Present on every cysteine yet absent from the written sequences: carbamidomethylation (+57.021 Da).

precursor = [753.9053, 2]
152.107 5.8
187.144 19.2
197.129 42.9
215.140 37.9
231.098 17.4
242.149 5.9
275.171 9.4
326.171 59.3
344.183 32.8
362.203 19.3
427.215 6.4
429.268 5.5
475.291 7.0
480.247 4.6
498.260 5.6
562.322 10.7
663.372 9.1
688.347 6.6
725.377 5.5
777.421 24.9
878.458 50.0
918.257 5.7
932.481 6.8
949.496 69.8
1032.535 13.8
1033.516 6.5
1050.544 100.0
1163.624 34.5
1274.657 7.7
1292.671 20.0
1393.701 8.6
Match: LTELTATNTSLSGAK - 99%
Modified residues: none
Chemical formula: C63H111N17O25
Precursor error: +1.6 ppm
Explained intensity: 93%
Bonds covered: 12 of 14
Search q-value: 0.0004
Order not fixed by the main ion series: G13-K15
Marked peaks: y3 +GAK (275.171); y4 +S (362.203); y5 +L (475.291); y6 +S (562.322); y7 +T (663.372); y8 +N (777.421); y9 +T (878.458); y10 +A (949.496); y11 +T (1050.544); y12 +L (1163.624); y13 +E (1292.671); y14 +T (1393.701); b2 +LT (215.140); b3 +E (344.183); b10 (1032.535); y10-17 (932.481); y11-17 (1033.516); y13-18 (1274.657); y14-18^2+ (688.347); b2-18 (197.129); b3-18 (326.171); a2 (187.144); internal TE (231.098)

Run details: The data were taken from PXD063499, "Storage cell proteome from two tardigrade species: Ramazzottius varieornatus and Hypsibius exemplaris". Species listed for the study: Ramazzottius varieornatus and Hypsibius exemplaris. Enzyme: trypsin. Instrument and fragmentation method: Orbitrap Exploris 480, HCD.